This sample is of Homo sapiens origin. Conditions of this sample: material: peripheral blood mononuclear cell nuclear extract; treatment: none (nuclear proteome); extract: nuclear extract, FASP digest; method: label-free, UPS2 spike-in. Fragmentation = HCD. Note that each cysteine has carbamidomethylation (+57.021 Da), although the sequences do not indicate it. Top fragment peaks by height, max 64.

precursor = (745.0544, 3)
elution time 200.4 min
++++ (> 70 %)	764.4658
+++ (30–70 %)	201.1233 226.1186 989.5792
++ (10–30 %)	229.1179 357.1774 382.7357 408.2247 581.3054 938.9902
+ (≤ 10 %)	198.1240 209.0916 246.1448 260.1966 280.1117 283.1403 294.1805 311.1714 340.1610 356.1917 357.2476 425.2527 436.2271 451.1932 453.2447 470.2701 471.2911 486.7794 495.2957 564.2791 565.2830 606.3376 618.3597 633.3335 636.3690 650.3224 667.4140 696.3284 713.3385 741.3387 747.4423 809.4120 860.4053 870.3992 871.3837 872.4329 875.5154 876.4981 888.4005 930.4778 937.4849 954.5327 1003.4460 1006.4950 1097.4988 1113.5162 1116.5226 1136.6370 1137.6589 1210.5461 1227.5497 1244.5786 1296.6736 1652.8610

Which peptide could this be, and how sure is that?
DIQPQGGLQCFPQPPVNPLK [high]

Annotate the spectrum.
260.1966 [y2]; 357.2476 [y3]; 471.2911 [y4]; 667.4140 [y6]; 764.4658 [y7]; 382.7357 [y7++]; 989.5792 [y9]; 495.2957 [y9++]; 1136.6370 [y10]; 1296.6736 [y11]; 938.9902 [y17++]; 229.1179 [b2]; 357.1774 [b3]; 696.3284 [b7]; 809.4120 [b8]; 937.4849 [b9]; 1097.4988 [b10]; 1244.5786 [b11]; 747.4423 [y7-NH3]; 486.7794 [y9-NH3++]; 930.4778 [y17-NH3++]; 564.2791 [b5-H2O]; 1227.5497 [b11-NH3]; 201.1233 [a2]; 198.1240 [QP-CO internal]; 226.1186 [QP internal]; 283.1403 [PQG internal]; 294.1805 [PPV internal]; 311.1714 [PVN internal]; 340.1610 [PQGG internal]; 356.1917 [QGGL internal]; 408.2247 [PPVN internal]; 453.2447 [PQGGL internal]; 581.3054 [PQGGLQ internal]; 618.3597 [PPVNPL internal]; 633.3335 [PQPPVN internal]